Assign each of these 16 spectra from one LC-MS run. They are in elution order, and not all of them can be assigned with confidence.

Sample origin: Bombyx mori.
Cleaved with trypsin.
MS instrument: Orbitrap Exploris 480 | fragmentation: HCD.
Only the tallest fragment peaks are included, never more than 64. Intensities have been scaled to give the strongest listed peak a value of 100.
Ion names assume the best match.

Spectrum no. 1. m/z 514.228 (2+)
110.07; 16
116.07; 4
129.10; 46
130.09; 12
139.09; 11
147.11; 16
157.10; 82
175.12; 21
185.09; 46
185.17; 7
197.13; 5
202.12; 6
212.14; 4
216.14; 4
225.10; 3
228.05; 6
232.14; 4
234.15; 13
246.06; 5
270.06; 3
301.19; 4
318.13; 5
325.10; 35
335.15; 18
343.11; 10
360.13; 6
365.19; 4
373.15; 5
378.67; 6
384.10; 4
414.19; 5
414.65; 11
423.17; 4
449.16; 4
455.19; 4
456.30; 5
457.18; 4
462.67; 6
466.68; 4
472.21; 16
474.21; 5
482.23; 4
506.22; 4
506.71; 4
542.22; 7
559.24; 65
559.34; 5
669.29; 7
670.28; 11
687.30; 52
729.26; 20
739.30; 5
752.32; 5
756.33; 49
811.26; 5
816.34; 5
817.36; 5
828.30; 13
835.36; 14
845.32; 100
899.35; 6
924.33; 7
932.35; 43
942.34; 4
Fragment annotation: 147.11 -> y(1), 234.15 -> y(2), 365.19 -> y(3), 752.32 -> y(6), 899.35 -> y(7), 129.10 -> y(1)-H2O, 130.09 -> y(1)-NH3, 216.14 -> y(2)-H2O, 835.36 -> y(7)-CH4SO, 212.14 -> b(2)-CH4SO, 482.23 -> parent-CH4SO^2
Best hit: KM(ox)EEEMSK, 0.90
Formula: C40H70N10O17S2 | Intensity explained: 14% | Bond coverage: 5 of 7

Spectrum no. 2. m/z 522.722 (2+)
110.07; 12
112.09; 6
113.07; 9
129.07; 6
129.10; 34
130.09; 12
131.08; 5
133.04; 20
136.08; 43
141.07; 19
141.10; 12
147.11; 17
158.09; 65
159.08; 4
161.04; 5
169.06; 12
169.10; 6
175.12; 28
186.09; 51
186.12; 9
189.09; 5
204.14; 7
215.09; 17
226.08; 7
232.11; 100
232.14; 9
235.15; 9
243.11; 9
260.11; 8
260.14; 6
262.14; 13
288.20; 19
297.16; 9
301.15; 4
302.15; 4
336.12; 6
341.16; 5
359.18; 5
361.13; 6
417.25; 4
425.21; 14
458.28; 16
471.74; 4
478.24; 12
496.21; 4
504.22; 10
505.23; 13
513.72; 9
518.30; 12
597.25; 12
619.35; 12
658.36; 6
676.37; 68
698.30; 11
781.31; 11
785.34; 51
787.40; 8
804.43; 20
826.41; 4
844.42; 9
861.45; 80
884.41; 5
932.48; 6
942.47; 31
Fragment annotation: 147.11 -> y(1), 262.14 -> y(2), 425.21 -> y(3), 597.25 -> y(5), 698.30 -> y(6), 785.34 -> y(7), 884.41 -> y(8), 260.11 -> b(2), 129.10 -> y(1)-H2O, 130.09 -> y(1)-NH3, 133.04 -> a(1), 232.11 -> a(2), 513.72 -> parent-H2O^2, 336.12 -> internal GDY, 361.13 -> internal STGD, 136.08 -> Imm-Y
Best hit: C(cam)VSTGDYDK, 0.99
Formula: C42H65N11O18S | Intensity explained: 34% | Bond coverage: 7 of 8

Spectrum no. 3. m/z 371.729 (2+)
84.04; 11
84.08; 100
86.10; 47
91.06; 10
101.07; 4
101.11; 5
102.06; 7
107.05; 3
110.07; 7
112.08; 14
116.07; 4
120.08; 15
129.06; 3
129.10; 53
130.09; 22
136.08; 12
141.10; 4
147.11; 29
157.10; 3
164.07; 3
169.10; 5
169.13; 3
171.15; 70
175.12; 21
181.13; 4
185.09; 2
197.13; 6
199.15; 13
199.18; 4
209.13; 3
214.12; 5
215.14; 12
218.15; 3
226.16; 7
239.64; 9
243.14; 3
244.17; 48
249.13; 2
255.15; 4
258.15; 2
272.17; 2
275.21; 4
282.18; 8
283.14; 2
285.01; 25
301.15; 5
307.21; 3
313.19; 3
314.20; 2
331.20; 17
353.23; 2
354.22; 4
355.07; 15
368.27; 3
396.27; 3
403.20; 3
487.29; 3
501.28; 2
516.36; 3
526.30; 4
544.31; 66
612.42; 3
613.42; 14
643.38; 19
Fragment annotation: 147.11 -> y(1), 244.17 -> y(2), 331.20 -> y(3), 487.29 -> y(5), 544.31 -> y(6), 643.38 -> y(7), 199.15 -> b(2), 313.19 -> b(4), 129.10 -> y(1)-H2O, 130.09 -> y(1)-NH3, 226.16 -> y(2)-H2O, 526.30 -> y(6)-H2O, 181.13 -> b(2)-H2O, 171.15 -> a(2), 214.12 -> internal VGG, 301.15 -> internal GGVS, 84.08 -> Imm-K-NH3, 101.11 -> Imm-K
Best hit: VVGGVSPK, 0.99
Formula: C33H59N9O10 | Intensity explained: 59% | Bond coverage: 7 of 7 | Protein match: Succinate--CoA ligase [ADP/GDP-forming] subunit alpha, mitochondrial (101739881, A0A8R2HNR7) | Position in protein: 67-74

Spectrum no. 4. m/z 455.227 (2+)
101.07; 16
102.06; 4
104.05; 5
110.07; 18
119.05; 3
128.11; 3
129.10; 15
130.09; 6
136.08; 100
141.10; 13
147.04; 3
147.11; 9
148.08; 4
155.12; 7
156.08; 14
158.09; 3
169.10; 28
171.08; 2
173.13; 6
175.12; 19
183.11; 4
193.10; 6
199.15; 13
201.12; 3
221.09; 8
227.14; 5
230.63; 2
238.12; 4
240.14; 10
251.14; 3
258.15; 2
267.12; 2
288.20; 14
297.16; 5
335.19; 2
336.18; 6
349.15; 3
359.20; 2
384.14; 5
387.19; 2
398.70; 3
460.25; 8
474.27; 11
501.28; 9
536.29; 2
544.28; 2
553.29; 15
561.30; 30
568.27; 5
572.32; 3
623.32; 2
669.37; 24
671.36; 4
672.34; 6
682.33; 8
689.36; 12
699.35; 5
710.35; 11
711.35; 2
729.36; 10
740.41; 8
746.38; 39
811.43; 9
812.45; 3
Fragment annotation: 175.12 -> y(1), 288.20 -> y(2), 474.27 -> y(4), 561.30 -> y(5), 689.36 -> y(6), 746.38 -> y(7), 221.09 -> b(2), 349.15 -> b(3), 158.09 -> y(1)-NH3, 544.28 -> y(5)-NH3, 672.34 -> y(6)-NH3, 336.18 -> y(6)-H2O^2, 729.36 -> y(7)-NH3, 193.10 -> a(2), 387.19 -> internal SGEI, 101.07 -> Imm-Q, 102.06 -> Imm-E, 136.08 -> Imm-Y
Best hit: YGQSGEIR, 0.99
Formula: C38H60N12O14 | Intensity explained: 48% | Bond coverage: 6 of 7

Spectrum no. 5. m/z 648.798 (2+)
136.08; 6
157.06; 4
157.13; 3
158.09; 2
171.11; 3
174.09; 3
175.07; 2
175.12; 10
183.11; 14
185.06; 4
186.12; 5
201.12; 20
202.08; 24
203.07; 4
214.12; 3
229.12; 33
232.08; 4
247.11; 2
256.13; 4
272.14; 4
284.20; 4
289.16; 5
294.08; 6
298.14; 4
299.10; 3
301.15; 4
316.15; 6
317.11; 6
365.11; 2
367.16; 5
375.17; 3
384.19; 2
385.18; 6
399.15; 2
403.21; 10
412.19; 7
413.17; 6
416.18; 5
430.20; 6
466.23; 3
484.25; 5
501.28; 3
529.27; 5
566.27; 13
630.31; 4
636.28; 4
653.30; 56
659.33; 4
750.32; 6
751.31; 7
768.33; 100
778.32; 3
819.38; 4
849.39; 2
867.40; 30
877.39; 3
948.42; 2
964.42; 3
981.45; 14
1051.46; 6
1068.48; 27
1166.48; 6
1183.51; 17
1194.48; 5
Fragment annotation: 175.12 -> y(1), 289.16 -> y(2), 403.21 -> y(3), 566.27 -> y(4), 653.30 -> y(5), 768.33 -> y(6), 867.40 -> y(7), 981.45 -> y(8), 1068.48 -> y(9), 1183.51 -> y(10), 229.12 -> b(2), 316.15 -> b(3), 430.20 -> b(4), 529.27 -> b(5), 158.09 -> y(1)-NH3, 272.14 -> y(2)-NH3, 636.28 -> y(5)-NH3, 750.32 -> y(6)-H2O, 751.31 -> y(6)-NH3, 849.39 -> y(7)-H2O, 964.42 -> y(8)-NH3, 1051.46 -> y(9)-NH3, 1166.48 -> y(10)-NH3, 298.14 -> b(3)-H2O, 412.19 -> b(4)-H2O, 413.17 -> b(4)-NH3, 201.12 -> a(2), 174.09 -> internal SN-CO, 175.07 -> internal DS-CO, 185.06 -> internal DS-H2O, 186.12 -> internal NV-CO, 202.08 -> internal SN, 203.07 -> internal DS, 214.12 -> internal NV, 299.10 -> internal DSN-H2O, 301.15 -> internal SNV, 317.11 -> internal DSN, 416.18 -> internal DSNV, 136.08 -> Imm-Y
Best hit: LDSNVDSYNNR, 0.99
Formula: C52H81N17O22 | Intensity explained: 83% | Bond coverage: 10 of 10

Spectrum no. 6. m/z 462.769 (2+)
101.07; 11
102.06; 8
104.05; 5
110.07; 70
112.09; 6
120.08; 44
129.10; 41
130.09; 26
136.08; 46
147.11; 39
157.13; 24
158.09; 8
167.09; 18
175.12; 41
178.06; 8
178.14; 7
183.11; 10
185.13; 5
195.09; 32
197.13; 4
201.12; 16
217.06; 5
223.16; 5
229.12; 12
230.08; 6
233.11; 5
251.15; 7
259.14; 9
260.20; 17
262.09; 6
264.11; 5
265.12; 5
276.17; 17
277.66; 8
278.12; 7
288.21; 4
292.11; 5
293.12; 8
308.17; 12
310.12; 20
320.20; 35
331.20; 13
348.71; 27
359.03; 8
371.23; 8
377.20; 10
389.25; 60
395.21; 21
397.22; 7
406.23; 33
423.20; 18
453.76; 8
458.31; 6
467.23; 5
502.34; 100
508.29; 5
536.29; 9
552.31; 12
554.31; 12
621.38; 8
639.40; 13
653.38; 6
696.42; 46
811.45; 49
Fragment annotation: no assignments
Best hit: unknown

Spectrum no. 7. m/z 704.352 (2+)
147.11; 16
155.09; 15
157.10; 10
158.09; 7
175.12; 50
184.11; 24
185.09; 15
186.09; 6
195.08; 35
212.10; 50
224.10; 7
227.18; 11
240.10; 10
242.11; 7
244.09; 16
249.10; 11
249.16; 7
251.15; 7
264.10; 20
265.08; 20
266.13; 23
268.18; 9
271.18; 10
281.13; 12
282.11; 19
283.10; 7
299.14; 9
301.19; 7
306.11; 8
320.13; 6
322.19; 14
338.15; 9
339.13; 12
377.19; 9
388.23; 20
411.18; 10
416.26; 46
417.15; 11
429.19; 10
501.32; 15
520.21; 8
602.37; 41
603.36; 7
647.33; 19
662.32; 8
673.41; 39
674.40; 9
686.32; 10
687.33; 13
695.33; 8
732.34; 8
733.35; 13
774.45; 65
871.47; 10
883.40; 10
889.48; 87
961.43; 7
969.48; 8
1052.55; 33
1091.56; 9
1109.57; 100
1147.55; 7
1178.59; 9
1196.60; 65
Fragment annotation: 175.12 -> y(1), 388.23 -> y(3), 501.32 -> y(4), 602.37 -> y(5), 673.41 -> y(6), 774.45 -> y(7), 889.48 -> y(8), 1052.55 -> y(9), 1109.57 -> y(10), 1196.60 -> y(11), 647.33 -> y(12)^2, 212.10 -> b(2), 299.14 -> b(3), 158.09 -> y(1)-NH3, 871.47 -> y(8)-H2O, 1091.56 -> y(10)-H2O, 1178.59 -> y(11)-H2O, 195.08 -> b(2)-NH3, 281.13 -> b(3)-H2O, 282.11 -> b(3)-NH3, 338.15 -> b(4)-H2O, 339.13 -> b(4)-NH3, 184.11 -> a(2), 157.10 -> internal PS-CO, 185.09 -> internal PS, 224.10 -> internal PSG-H2O, 242.11 -> internal PSG, 520.21 -> internal PSGYD
Best hit: NPSGYDTATINVR, 0.99
Formula: C59H94N18O22 | Intensity explained: 65% | Bond coverage: 11 of 12

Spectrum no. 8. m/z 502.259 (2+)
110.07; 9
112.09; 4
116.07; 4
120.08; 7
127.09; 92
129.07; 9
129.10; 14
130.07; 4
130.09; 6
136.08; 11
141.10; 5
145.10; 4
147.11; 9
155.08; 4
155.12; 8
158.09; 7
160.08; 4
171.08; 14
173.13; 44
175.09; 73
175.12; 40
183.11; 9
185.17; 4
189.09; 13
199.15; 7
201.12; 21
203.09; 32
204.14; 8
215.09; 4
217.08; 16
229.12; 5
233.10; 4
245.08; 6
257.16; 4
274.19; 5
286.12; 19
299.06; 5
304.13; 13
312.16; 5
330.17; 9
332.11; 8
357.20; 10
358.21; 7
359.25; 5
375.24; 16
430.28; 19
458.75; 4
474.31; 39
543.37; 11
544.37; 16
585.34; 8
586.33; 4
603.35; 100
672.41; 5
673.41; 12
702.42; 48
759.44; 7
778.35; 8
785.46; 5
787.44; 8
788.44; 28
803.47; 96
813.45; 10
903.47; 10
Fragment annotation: 175.12 -> y(1), 359.25 -> y(3), 430.28 -> y(4), 543.37 -> y(5), 672.41 -> y(6), 787.44 -> y(7), 217.08 -> b(2), 332.11 -> b(3), 158.09 -> y(1)-NH3, 189.09 -> a(2), 112.09 -> Imm-R-NH3
Best hit: TDDELAALR, 0.90
Formula: C41H70N12O17 | Intensity explained: 13% | Bond coverage: 6 of 8

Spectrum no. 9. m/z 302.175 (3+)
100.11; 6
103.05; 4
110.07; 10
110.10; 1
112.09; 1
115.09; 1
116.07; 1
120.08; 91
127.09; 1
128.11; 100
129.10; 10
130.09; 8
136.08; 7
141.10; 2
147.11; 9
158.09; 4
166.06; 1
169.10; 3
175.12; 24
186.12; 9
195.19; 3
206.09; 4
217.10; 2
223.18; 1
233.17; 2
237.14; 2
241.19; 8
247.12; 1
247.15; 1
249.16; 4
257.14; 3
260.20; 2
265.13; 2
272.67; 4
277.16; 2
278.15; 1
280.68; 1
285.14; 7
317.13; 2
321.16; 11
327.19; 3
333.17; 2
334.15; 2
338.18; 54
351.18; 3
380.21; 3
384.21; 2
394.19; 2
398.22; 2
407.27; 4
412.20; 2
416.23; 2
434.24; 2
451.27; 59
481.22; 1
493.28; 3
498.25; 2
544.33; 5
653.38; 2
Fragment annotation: 147.11 -> y(1), 260.20 -> y(2), 407.27 -> y(3), 544.33 -> y(4), 272.67 -> y(4)^2, 498.25 -> b(4), 129.10 -> y(1)-H2O, 130.09 -> y(1)-NH3, 481.22 -> b(4)-NH3, 351.18 -> internal NVH, 384.21 -> internal VHF, 398.22 -> internal HFL, 110.07 -> Imm-H, 120.08 -> Imm-F
Best hit: FNVHFLK, 0.98
Formula: C45H65N11O9 | Intensity explained: 30% | Bond coverage: 4 of 6 | Protein match: Multifunctional fusion protein (101741966, A0A8R1WLM8) | Position in protein: 172-178

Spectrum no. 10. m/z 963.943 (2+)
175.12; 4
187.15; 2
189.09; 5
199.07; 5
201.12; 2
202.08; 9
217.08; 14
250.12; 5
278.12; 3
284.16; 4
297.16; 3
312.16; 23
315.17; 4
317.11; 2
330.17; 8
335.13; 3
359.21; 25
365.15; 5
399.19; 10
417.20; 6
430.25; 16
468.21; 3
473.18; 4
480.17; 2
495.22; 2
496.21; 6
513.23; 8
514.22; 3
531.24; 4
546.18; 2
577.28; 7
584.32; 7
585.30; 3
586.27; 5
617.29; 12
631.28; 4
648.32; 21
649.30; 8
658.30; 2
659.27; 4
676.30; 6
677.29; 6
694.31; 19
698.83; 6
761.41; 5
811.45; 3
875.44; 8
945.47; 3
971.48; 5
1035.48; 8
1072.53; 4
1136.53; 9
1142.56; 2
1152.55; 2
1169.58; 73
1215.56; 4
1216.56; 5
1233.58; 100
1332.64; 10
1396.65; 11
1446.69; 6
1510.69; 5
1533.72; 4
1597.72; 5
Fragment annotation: 175.12 -> y(1), 359.21 -> y(3), 430.25 -> y(4), 577.28 -> y(5), 648.32 -> y(6), 761.41 -> y(7), 875.44 -> y(8), 1035.48 -> y(9), 1136.53 -> y(10), 1233.58 -> y(11), 617.29 -> y(11)^2, 1396.65 -> y(12), 698.83 -> y(12)^2, 1510.69 -> y(13), 1597.72 -> y(14), 217.08 -> b(2), 330.17 -> b(3), 417.20 -> b(4), 531.24 -> b(5), 694.31 -> b(6), 584.32 -> y(6)-CH4SO, 811.45 -> y(8)-CH4SO, 971.48 -> y(9)-CH4SO, 1072.53 -> y(10)-CH4SO, 1169.58 -> y(11)-CH4SO, 1215.56 -> y(11)-H2O, 1216.56 -> y(11)-NH3, 1332.64 -> y(12)-CH4SO, 1446.69 -> y(13)-CH4SO, 1533.72 -> y(14)-CH4SO, 199.07 -> b(2)-H2O, 312.16 -> b(3)-H2O, 399.19 -> b(4)-H2O, 514.22 -> b(5)-NH3, 676.30 -> b(6)-H2O, 677.29 -> b(6)-NH3, 189.09 -> a(2), 201.12 -> internal LS, 202.08 -> internal SN, 250.12 -> internal NY-CO, 278.12 -> internal NY, 297.16 -> internal LSN-H2O, 315.17 -> internal LSN, 473.18 -> internal PTC(cam)N, 586.27 -> internal PTC(cam)NI
Best hit: DTLSNYPTC(cam)NIAM(ox)APSR, 0.99
Formula: C79H127N23O29S2 | Intensity explained: 88% | Bond coverage: 14 of 16 | Protein match: Transferrin (692564, O97158) | Position in protein: 588-604

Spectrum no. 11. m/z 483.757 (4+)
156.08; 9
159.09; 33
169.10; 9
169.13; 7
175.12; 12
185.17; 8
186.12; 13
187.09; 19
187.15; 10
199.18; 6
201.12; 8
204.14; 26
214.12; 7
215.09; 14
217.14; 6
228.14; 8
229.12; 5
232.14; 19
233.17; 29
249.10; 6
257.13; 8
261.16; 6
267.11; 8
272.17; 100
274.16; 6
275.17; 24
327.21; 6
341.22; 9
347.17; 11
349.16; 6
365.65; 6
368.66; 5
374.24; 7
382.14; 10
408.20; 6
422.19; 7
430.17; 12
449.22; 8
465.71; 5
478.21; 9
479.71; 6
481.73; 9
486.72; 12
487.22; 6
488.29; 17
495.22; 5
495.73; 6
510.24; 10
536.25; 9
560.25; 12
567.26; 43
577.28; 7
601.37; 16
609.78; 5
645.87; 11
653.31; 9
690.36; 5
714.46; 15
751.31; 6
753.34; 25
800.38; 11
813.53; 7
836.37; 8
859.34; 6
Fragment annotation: 204.14 -> y(2), 275.17 -> y(3), 374.24 -> y(4), 488.29 -> y(5), 601.37 -> y(6), 714.46 -> y(7), 813.53 -> y(8), 645.87 -> y(13)^2, 261.16 -> b(2), 495.73 -> b(9)^2, 560.25 -> b(10)^2, 609.78 -> b(11)^2, 186.12 -> y(2)-H2O, 487.22 -> b(4)-H2O, 233.17 -> a(2), 228.14 -> internal VAG, 327.21 -> internal INV, 341.22 -> internal LIN, 349.16 -> internal HPGG, 382.14 -> internal DEH, 478.21 -> internal PGGHE, 577.28 -> internal PGGHEV
Best hit: FLDEHPGGHEVLINVAGK, 0.99
Formula: C87H134N24O26 | Intensity explained: 33% | Bond coverage: 10 of 17 | Protein match: Cytochrome b5 (100127129, Q2F5S4) | Position in protein: 36-53

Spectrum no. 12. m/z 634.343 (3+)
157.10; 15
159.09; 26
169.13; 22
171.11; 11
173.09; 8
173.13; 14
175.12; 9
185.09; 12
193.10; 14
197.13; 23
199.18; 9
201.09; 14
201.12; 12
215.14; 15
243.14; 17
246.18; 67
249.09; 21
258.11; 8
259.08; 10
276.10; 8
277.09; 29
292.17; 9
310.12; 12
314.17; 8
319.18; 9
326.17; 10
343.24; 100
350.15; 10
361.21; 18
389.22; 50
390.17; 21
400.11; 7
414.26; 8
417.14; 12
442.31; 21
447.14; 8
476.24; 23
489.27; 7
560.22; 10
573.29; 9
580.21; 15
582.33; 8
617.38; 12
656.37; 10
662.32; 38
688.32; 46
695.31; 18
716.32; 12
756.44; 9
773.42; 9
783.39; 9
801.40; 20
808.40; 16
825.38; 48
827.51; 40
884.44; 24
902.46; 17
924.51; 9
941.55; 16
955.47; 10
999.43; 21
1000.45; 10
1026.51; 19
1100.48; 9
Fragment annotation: 246.18 -> y(2), 361.21 -> y(3), 489.27 -> y(4), 617.38 -> y(5), 827.51 -> y(7), 414.26 -> y(7)^2, 941.55 -> y(8), 656.37 -> y(12)^2, 756.44 -> y(14)^2, 277.09 -> b(2), 390.17 -> b(3), 924.51 -> y(8)-NH3, 259.08 -> b(2)-H2O, 326.17 -> b(3)-CH4SO, 783.39 -> b(8)-CH4SO, 249.09 -> a(2), 258.11 -> internal GEA, 314.17 -> internal EAL, 582.33 -> internal PIKQD
Best hit: M(ox)EISLGEALNPIKQDVK, 0.99
Formula: C82H141N21O28S | Intensity explained: 28% | Bond coverage: 9 of 16

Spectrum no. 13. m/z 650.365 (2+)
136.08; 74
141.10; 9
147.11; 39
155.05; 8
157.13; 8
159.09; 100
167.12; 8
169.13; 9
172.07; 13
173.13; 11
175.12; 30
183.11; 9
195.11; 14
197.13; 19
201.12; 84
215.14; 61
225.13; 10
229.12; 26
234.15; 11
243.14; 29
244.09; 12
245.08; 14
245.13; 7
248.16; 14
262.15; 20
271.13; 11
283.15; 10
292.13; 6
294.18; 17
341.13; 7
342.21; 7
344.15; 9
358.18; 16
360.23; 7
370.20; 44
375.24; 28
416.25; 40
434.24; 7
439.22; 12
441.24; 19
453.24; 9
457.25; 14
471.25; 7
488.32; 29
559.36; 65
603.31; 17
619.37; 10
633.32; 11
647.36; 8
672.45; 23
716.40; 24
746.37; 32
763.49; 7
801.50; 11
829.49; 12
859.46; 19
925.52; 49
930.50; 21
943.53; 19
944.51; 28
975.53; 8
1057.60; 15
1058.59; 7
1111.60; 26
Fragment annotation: 147.11 -> y(1), 360.23 -> y(3), 603.31 -> y(5), 716.40 -> y(6), 829.49 -> y(7), 944.51 -> y(8), 1057.60 -> y(9), 243.14 -> b(2), 471.25 -> b(4), 225.13 -> b(2)-H2O, 453.24 -> b(4)-H2O, 215.14 -> a(2)
Best hit: EIIDILNENVK, 0.99
Formula: C57H98N14O20 | Intensity explained: 19% | Bond coverage: 7 of 10 | Protein match: Uncharacterized protein (A0A8R2M2D5) | Position in protein: 1053-1063

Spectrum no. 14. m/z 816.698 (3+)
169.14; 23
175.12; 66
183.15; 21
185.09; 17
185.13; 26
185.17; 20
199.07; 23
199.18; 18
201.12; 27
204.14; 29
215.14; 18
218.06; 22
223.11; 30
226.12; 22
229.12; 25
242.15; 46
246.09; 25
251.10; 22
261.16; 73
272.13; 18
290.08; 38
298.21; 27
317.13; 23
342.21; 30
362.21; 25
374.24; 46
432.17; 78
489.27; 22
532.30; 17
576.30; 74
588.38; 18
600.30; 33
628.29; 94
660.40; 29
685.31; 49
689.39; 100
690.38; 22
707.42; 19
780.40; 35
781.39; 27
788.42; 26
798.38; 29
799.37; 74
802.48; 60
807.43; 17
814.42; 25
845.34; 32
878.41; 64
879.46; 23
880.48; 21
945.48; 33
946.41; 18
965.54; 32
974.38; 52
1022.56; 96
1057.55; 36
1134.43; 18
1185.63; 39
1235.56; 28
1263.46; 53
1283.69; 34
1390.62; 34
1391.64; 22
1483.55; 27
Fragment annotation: 204.14 -> y(2), 261.16 -> y(3), 374.24 -> y(4), 489.27 -> y(5), 576.30 -> y(6), 689.39 -> y(7), 802.48 -> y(8), 965.54 -> y(9), 1022.56 -> y(10), 1185.63 -> y(11), 432.17 -> b(3), 628.29 -> b(5), 685.31 -> b(6), 845.34 -> b(7), 974.38 -> b(8), 1134.43 -> b(9), 1263.46 -> b(10), 1483.55 -> b(12), 600.30 -> a(5), 201.12 -> internal LS, 218.06 -> internal GC(cam), 229.12 -> internal DI, 290.08 -> internal C(cam)E
Best hit: RC(cam)DPVGC(cam)EC(cam)EYGYILSDIGGK, 0.99
Formula: C102H158N28O36S3 | Intensity explained: 49% | Bond coverage: 16 of 20

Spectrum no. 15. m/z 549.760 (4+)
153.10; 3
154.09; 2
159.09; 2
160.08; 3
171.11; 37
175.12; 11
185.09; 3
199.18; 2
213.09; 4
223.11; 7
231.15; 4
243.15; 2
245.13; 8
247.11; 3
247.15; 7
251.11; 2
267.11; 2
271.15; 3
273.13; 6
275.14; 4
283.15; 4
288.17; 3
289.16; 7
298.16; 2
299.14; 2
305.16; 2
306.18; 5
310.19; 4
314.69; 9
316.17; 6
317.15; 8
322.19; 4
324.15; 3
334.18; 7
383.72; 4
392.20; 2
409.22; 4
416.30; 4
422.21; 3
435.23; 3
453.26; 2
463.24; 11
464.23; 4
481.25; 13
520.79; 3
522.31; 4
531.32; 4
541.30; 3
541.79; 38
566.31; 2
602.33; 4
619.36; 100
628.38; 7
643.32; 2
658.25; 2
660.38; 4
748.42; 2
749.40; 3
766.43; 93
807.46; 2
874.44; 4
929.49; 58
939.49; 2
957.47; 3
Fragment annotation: 175.12 -> y(1), 416.30 -> y(3), 531.32 -> y(4), 628.38 -> y(5), 314.69 -> y(5)^2, 643.32 -> y(10)^2, 874.44 -> y(13)^2, 306.18 -> y(5)-NH3^2, 213.09 -> b(2)-H2O, 159.09 -> Imm-W
Best hit: ETMSYLWHEFEDPDLKR, 0.90
Formula: C99H142N24O31S | Intensity explained: 9% | Bond coverage: 6 of 16 | Protein match: Angiotensin-converting enzyme (B9X255) | Position in protein: 89-105

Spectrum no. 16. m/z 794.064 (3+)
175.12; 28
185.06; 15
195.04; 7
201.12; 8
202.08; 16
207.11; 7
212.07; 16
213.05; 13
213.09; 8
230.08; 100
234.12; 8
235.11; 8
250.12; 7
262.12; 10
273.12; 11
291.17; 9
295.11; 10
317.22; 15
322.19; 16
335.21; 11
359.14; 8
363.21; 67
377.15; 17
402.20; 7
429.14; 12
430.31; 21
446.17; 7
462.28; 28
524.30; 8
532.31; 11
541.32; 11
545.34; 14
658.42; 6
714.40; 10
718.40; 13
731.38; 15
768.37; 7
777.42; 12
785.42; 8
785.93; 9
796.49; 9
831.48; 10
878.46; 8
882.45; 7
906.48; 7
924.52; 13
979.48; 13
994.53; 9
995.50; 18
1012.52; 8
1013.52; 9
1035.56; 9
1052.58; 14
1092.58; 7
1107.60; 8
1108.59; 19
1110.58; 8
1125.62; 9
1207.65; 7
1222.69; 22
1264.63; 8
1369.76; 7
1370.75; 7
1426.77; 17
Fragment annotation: 317.22 -> y(3), 430.31 -> y(4), 545.34 -> y(5), 658.42 -> y(6), 924.52 -> y(8), 1052.58 -> y(9), 1222.69 -> y(11), 1369.76 -> y(12), 1426.77 -> y(13), 230.08 -> b(2), 377.15 -> b(3), 1035.56 -> y(9)-NH3, 212.07 -> b(2)-H2O, 213.05 -> b(2)-NH3, 359.14 -> b(3)-H2O, 446.17 -> b(4)-H2O, 202.08 -> a(2), 262.12 -> internal GFG, 273.12 -> internal TGN, 1370.75 -> y(12) isotope
Best hit: DNFSATGNFGFGIQEHIDLGIK, 0.99
Formula: C107H158N28O34 | Intensity explained: 40% | Bond coverage: 11 of 21 | Protein match: Ribosomal protein L11 (RpL11, Q5UAS8) | Position in protein: 112-133